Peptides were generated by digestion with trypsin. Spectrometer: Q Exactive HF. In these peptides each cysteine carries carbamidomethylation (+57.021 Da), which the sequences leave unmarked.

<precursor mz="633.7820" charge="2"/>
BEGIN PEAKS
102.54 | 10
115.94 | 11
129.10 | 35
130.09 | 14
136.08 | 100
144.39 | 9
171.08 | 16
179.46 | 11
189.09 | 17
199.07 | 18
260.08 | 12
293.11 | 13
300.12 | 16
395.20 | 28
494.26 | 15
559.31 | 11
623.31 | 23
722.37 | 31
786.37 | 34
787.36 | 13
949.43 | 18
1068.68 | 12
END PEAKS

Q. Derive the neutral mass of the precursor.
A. M = (m/z − 1.00728) × 2 = 1265.549 Da.

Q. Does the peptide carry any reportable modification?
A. Yes. Mods: oxidation on M9.

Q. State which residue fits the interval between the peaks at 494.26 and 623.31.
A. The gap comes to 129.05. The residue that fits is glutamate (E), residue mass 129.04.

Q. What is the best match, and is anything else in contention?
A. ESTYYEVTM(ox)K
ID confidence: high, 99%
Runners-up: none

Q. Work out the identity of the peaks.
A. 129.10 = y1-H2O, 130.09 = y1-NH3, 136.08 = Imm-Y, 189.09 = a2, 199.07 = b2-H2O, 293.11 = internal YE, 300.12 = b3-H2O, 395.20 = y3, 494.26 = y4, 559.31 = y5-CH4SO, 623.31 = y5, 722.37 = y6-CH4SO, 786.37 = y6, 949.43 = y7

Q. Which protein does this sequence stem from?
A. Spore copper-dependent laccase (Outer coat) (BATR1942_00660, A0ABN3Z8T9), residues 24 to 33.

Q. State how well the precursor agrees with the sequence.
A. Referenced to the computed m/z of 633.7816, the error is +0.7 ppm.

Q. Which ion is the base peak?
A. Identity of m/z 136.08: Imm-Y - the immonium ion of tyrosine.